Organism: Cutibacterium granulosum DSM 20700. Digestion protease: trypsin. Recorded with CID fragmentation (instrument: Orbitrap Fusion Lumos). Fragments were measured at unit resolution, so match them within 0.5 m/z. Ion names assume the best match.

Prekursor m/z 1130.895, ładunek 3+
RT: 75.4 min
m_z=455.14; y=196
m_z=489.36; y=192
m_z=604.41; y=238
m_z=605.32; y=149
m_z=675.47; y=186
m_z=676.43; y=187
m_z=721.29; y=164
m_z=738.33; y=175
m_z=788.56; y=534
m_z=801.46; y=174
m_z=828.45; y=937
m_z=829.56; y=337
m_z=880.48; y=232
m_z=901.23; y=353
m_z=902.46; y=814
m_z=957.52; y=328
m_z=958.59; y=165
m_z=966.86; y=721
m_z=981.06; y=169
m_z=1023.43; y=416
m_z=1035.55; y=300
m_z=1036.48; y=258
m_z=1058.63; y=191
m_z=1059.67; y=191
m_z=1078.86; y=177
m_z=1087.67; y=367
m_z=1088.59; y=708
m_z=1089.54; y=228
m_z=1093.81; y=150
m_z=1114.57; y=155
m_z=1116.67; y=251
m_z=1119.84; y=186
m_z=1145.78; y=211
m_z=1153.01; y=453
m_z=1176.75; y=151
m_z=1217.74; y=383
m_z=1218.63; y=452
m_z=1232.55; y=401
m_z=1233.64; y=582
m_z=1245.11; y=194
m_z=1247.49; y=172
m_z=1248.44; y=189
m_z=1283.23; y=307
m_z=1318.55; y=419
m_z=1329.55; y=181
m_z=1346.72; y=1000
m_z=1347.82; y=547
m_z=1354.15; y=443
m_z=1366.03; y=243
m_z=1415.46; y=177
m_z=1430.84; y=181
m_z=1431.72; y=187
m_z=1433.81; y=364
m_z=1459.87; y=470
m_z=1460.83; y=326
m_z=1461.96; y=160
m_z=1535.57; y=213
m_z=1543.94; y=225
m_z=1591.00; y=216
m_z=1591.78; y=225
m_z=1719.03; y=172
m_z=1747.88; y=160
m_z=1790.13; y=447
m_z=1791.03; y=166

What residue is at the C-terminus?
K, lysine.

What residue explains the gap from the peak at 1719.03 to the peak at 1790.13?
With a residue mass of 71.04, alanine (A) matches the gap of 71.10.

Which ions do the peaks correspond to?
489.36 [y5] | 604.41 [y6 +D] | 675.47 [y7 +A] | 788.56 [y8 +L] | 902.46 [y9 +N] | 1088.59 [y10 +W] | 1217.74 [y11 +E] | 1346.72 [y12 +E] | 1459.87 [y13 +I] | 1591.00 [y14 +M] | 1719.03 [y15 +Q] | 1790.13 [y16 +A] | 1114.57 [y20 2+] | 1247.49 [y23 2+ +HGA] | 1318.55 [y25 2+ +AA] | 1354.15 [y26 2+ +A] | 1035.55 [b10] | 801.46 [b16 2+] | 901.23 [b18 2+ +AQ] | 966.86 [b19 2+ +M] | 1023.43 [b20 2+ +I] | 1087.67 [b21 2+ +E] | 1245.11 [b23 2+ +EW] | 1543.94 [b29 2+] | 880.48 [b9-H2O] | 1145.78 [b12-H2O] | 957.52 [b19-H2O 2+] | 1078.86 [b21-H2O 2+] | 1089.54 [y10 isotope] | 1347.82 [y12 isotope] | 1460.83 [y13 isotope] | 1791.03 [y16 isotope]

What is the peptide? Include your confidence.
  ETLEVIAAAHGASDHVAQMIEEWNLADIAGTK - almost certain, 99%

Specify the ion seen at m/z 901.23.
m/z 901.23, ion b18 2+, the first 18 residues (ETLEVIAAAHGASDHVAQ), charge 2+.

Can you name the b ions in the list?
b10, b16, b18, b19, b20, b21, b23 and b29.

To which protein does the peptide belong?
ABC transporter ATP-binding protein (H641_08742, U1F8P0), residues 109 to 140 (shared; other genes: 1).